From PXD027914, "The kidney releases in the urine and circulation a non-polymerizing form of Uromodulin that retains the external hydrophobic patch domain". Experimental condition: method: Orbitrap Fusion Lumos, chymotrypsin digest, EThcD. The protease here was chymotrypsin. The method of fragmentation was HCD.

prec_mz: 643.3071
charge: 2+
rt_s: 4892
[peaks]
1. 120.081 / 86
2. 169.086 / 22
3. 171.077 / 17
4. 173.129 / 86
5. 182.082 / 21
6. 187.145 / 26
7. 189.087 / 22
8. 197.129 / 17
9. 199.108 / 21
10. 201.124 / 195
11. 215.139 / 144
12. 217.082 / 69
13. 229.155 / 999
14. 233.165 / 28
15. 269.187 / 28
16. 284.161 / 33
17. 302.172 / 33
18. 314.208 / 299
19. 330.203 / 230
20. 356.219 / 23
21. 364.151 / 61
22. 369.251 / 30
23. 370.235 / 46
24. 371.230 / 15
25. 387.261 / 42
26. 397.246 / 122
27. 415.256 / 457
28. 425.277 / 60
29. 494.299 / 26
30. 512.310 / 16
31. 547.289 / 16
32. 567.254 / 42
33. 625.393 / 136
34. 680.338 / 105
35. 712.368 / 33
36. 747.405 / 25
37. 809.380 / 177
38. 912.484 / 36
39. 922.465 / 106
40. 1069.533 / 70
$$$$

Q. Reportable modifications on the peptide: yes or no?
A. No modification to report.

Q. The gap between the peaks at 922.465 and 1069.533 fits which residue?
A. The separation is 147.068, consistent with phenylalanine (F) at residue mass 147.068.

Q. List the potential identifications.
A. {"TDFLEIRDGGY": 0.99}

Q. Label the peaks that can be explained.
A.
y7: 809.380
y8: 922.465
y6: 680.338
immonium F: 120.081
y9: 1069.533
b2: 217.082
b3: 364.151
y5: 567.254
a2: 189.087
y1: 182.082

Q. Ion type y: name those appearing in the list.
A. y1, y5, y6, y7, y8 and y9.

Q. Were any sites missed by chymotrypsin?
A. 2; cleavage was missed after F3 and L4.

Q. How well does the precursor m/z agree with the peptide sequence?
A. Referenced to the computed m/z of 643.3066, the error is +0.8 ppm.

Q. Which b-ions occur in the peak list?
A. b2 and b3.